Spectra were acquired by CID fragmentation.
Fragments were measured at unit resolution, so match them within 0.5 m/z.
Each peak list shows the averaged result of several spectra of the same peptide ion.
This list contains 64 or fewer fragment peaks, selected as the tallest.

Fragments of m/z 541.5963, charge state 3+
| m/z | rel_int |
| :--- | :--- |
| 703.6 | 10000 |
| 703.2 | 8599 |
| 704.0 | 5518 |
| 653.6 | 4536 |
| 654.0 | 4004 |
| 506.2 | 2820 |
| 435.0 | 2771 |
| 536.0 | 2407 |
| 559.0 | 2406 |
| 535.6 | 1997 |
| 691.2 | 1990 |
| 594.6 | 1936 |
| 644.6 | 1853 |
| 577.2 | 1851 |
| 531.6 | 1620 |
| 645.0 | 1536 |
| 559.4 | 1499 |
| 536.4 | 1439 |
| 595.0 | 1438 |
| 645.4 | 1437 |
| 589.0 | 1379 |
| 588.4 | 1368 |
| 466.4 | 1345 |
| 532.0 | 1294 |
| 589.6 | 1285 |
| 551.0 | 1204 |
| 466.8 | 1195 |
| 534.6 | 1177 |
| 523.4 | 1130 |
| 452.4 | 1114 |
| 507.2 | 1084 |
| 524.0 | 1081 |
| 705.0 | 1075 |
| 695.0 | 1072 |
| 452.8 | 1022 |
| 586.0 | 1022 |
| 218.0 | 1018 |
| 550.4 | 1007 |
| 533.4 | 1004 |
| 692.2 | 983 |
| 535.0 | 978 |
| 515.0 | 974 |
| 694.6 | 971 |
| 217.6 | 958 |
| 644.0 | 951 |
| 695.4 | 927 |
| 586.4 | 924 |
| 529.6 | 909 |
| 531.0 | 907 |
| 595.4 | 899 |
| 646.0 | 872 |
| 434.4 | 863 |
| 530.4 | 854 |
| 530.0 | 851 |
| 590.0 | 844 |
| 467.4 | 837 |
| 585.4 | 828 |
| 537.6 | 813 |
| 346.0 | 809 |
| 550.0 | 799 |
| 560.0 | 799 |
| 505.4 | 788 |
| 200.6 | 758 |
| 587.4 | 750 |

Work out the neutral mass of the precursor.
1621.767 Da, found by subtracting 1.00728 from the m/z and multiplying the difference by 3.

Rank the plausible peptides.
GC[Carbamidomethyl]VEVHSYNAAFIR - 99%

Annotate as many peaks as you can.
435.0: y3 | 506.2: y4 | 577.2: y5 | 691.2: y6 | 653.6: y11^2 | 703.6: y12^2 | 466.8: b8^2 | 594.6: b11^2 | 550.0: b10-H2O^2 | 507.2: y4 M+1 | 692.2: y6 M+1

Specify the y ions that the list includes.
y3, y4, y5, y6, y11 and y12.

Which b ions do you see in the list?
b8 and b11.

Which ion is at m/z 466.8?
m/z 466.8, ion b8^2, the first 8 residues (GCVEVHSY), charge 2+.